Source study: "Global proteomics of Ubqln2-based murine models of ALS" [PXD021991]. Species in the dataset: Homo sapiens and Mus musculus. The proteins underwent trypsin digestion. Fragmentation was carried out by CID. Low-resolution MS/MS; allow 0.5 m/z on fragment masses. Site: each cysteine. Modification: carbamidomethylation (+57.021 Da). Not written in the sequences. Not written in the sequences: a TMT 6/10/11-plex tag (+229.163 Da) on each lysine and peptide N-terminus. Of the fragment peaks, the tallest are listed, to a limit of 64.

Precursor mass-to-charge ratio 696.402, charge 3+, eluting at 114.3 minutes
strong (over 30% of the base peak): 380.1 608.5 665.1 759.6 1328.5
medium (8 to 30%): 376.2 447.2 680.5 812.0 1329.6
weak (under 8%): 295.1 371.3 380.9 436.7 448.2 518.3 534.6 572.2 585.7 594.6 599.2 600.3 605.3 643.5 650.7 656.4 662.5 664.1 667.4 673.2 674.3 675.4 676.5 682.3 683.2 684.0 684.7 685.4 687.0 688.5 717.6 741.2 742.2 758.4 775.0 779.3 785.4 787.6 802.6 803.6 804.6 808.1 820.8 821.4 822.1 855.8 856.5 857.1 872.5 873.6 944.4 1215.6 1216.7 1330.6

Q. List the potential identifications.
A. TIQPDLNGFIPGSAAK
Match confidence: confident, 99%

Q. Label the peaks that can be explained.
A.
y1 376.2
y2 447.2
y3 518.3
y4 605.3
y5 662.5
y6 759.6
y6 2+ 380.1
y7 872.5
y13 2+ 758.4
b3 572.2
b9 1215.6
b9 2+ 608.5
b10 1328.5
b10 2+ 665.1
b13 2+ 785.4
b15 2+ 856.5
b14-H2O 2+ 812.0
y2 isotope 448.2
y7 isotope 873.6
b9 isotope 1216.7
b10 isotope 1329.6